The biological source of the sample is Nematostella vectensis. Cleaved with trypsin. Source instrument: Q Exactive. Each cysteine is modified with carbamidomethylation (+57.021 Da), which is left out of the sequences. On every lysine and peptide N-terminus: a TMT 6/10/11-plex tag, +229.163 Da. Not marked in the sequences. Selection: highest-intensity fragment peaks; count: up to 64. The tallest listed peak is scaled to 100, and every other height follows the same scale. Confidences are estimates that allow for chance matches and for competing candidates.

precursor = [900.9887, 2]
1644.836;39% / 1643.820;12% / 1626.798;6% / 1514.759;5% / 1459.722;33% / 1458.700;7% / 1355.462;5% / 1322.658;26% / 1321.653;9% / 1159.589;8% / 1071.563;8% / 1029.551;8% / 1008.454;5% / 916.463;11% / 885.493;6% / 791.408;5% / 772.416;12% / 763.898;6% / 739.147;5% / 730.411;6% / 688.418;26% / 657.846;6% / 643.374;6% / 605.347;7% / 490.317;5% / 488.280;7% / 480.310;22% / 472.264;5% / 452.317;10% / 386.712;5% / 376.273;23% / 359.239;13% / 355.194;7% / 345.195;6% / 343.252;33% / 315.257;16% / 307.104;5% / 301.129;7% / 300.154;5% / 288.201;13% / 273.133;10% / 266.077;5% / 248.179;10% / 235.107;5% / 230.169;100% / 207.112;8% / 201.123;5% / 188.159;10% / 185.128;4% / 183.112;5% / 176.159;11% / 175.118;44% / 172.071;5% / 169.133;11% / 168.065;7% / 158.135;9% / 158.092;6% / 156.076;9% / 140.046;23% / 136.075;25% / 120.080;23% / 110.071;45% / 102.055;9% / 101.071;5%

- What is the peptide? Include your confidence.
  1. LHYEIGELEEALR (prob. 0.99)

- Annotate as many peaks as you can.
  imm. E = 102.055, imm. H = 110.071, imm. Y = 136.075, y1-17 = 158.092, y1 = 175.118, whole tag = 230.169, y2 = 288.201, EIG internal = 300.154, a1 = 315.257, b1 = 343.252, y3 = 359.239, a2 = 452.317, b2 = 480.310, y4 = 488.280, b3 = 643.374, y6 = 730.411, b4 = 772.416, b5 = 885.493, y8 = 916.463, y9 = 1029.551, b7 = 1071.563, y11 = 1321.653, y12 = 1458.700

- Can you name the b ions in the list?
  b1, b2, b3, b4, b5 and b7.

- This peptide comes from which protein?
  J domain-containing protein (NEMVEDRAFT_v1g174406, A7SUB0), residues 186 to 198.

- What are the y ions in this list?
  y1, y2, y3, y4, y6, y8, y9, y11 and y12.